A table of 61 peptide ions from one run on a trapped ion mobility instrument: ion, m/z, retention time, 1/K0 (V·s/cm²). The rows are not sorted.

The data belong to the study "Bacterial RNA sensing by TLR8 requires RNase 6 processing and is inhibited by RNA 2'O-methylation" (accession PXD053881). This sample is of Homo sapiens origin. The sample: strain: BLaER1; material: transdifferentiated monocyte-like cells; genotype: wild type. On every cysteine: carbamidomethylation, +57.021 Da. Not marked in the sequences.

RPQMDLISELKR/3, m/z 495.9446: 43.4 min, 1/K0 0.785
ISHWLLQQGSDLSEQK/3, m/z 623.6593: 50.5 min, 1/K0 0.872
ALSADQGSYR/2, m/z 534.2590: 11.6 min, 1/K0 0.845
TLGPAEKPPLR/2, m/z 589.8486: 19.4 min, 1/K0 0.919
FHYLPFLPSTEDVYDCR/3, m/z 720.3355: 78.9 min, 1/K0 0.899
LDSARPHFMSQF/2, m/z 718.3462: 48.0 min, 1/K0 0.995
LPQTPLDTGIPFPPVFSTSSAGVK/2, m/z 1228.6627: 88.7 min, 1/K0 1.278
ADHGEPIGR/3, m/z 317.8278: 5.7 min, 1/K0 0.671
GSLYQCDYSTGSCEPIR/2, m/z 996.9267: 43.1 min, 1/K0 1.114
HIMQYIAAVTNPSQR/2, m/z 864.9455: 57.4 min, 1/K0 1.070
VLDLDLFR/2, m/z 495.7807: 77.9 min, 1/K0 0.863
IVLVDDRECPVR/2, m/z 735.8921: 34.2 min, 1/K0 1.005
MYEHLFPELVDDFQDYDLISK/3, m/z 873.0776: 89.3 min, 1/K0 0.971
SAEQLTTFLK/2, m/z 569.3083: 56.5 min, 1/K0 0.902
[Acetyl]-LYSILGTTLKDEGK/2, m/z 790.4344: 73.1 min, 1/K0 1.091
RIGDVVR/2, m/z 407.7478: 8.5 min, 1/K0 0.772
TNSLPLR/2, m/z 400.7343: 17.3 min, 1/K0 0.761
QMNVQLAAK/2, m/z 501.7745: 21.7 min, 1/K0 0.875
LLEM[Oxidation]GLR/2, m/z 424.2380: 43.0 min, 1/K0 0.762
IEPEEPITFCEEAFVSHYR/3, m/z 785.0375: 73.3 min, 1/K0 0.976
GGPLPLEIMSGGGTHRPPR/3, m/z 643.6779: 49.3 min, 1/K0 0.879
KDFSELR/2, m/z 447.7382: 11.6 min, 1/K0 0.789
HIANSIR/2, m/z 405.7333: 4.5 min, 1/K0 0.766
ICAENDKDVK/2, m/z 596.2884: 5.9 min, 1/K0 0.924
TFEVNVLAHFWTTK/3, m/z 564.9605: 83.1 min, 1/K0 0.857
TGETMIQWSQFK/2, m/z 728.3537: 66.0 min, 1/K0 0.965
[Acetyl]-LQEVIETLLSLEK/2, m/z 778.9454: 95.4 min, 1/K0 1.033
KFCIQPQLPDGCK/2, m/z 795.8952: 44.5 min, 1/K0 1.013
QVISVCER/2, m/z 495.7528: 17.9 min, 1/K0 0.820
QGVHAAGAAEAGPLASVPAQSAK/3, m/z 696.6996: 33.5 min, 1/K0 1.010
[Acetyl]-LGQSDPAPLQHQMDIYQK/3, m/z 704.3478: 54.5 min, 1/K0 0.860
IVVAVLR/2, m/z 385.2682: 48.7 min, 1/K0 0.740
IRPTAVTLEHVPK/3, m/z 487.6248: 27.0 min, 1/K0 0.833
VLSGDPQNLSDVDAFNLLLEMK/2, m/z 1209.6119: 91.7 min, 1/K0 1.288
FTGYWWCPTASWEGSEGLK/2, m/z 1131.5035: 84.6 min, 1/K0 1.195
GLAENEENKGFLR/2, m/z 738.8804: 27.4 min, 1/K0 1.013
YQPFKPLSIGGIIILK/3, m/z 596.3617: 84.7 min, 1/K0 0.821
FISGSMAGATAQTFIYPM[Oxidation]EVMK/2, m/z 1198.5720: 80.8 min, 1/K0 1.260
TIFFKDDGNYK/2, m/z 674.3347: 34.4 min, 1/K0 0.984
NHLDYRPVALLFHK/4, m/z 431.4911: 54.5 min, 1/K0 0.751
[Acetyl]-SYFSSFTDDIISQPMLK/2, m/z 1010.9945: 89.7 min, 1/K0 1.174
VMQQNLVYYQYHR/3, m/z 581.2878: 39.9 min, 1/K0 0.840
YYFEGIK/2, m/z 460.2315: 42.4 min, 1/K0 0.807
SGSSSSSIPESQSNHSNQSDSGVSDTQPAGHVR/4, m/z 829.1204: 14.6 min, 1/K0 0.960
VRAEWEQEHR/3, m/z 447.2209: 7.8 min, 1/K0 0.727
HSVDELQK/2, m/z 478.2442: 7.0 min, 1/K0 0.819
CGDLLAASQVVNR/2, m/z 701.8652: 48.0 min, 1/K0 0.981
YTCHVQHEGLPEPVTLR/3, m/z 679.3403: 37.4 min, 1/K0 0.854
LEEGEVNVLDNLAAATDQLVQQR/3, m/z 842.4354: 90.5 min, 1/K0 0.947
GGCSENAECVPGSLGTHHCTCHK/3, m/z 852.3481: 10.6 min, 1/K0 0.960
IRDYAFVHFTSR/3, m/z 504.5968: 40.9 min, 1/K0 0.833
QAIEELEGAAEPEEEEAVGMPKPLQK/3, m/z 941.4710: 68.2 min, 1/K0 1.136
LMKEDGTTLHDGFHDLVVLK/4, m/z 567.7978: 60.1 min, 1/K0 0.870
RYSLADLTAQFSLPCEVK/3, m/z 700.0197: 81.8 min, 1/K0 0.836
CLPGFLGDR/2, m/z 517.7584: 52.6 min, 1/K0 0.829
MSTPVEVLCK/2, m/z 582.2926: 45.6 min, 1/K0 0.880
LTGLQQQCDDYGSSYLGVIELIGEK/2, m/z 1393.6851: 88.6 min, 1/K0 1.386
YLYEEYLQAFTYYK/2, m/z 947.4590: 87.1 min, 1/K0 1.157
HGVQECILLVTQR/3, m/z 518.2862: 48.4 min, 1/K0 0.788
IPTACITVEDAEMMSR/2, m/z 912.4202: 67.4 min, 1/K0 1.147
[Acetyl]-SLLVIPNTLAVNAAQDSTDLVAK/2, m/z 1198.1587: 90.0 min, 1/K0 1.350